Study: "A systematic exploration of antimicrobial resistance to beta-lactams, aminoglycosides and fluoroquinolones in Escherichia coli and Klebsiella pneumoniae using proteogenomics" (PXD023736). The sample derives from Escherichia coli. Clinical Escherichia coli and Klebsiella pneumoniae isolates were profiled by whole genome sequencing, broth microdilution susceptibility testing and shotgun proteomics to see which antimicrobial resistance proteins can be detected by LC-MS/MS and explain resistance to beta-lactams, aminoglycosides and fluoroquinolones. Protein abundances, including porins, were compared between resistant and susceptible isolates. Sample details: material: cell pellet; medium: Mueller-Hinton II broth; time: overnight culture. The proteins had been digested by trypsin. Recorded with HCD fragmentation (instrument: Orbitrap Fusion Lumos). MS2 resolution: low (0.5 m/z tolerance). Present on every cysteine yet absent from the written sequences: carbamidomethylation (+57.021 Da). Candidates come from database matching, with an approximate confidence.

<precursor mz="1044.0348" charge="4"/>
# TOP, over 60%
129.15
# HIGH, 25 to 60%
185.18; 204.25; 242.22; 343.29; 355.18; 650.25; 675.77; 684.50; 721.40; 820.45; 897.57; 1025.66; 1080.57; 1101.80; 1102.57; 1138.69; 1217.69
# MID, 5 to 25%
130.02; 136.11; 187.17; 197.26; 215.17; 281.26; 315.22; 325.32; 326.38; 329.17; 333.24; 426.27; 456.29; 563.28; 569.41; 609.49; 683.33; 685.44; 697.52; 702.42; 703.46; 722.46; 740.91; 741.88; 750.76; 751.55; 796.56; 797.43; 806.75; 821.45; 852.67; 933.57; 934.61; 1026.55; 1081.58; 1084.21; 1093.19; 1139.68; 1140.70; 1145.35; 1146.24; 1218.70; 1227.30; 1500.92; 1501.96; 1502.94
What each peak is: 204.25 y2 | 333.24 y3 | 563.28 y5 | 650.25 y6 | 721.40 y7 | 820.45 y8 | 933.57 y9 | 1080.57 y10 | 1217.69 y11 | 609.49 y11++ | 1500.92 y13 | 1101.80 y20++ | 1145.35 y21++ | 242.22 b2 | 343.29 b3 | 569.41 b5 | 697.52 b6 | 897.57 b8 | 1025.66 b9 | 1138.69 b10 | 684.50 b12++ | 740.91 b13++ | 129.15 y1-H2O | 187.17 y2-NH3 | 325.32 b3-H2O | 315.22 y3-H2O or a3 | 702.42 y12++ or y19+++ | 136.11 imm Y | 722.46 y7 M+1 | 821.45 y8 M+1 | 934.61 y9 M+1 | 1026.55 b9 M+1 | 1081.58 y10 M+1 | 1139.68 b10 M+1 | 1218.70 y11 M+1 | 1501.96 y13 M+1
Ranking:
1) KLTPEQAEQIKTLLQYSPSSTNSQPWHFIVASTEEGK (confident, 99%)
Elemental formula: C186H290N48O61; Explained intensity: 65%; Bonds covered: 21 of 36; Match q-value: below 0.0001; Observed mass: 4172.110 Da; Residues whose order the peaks leave open: K1-L2, P4-E5, A7-E8, K11-T12, L14-Y16, P18-Q24, P25-W26, T33-E34, G36-K37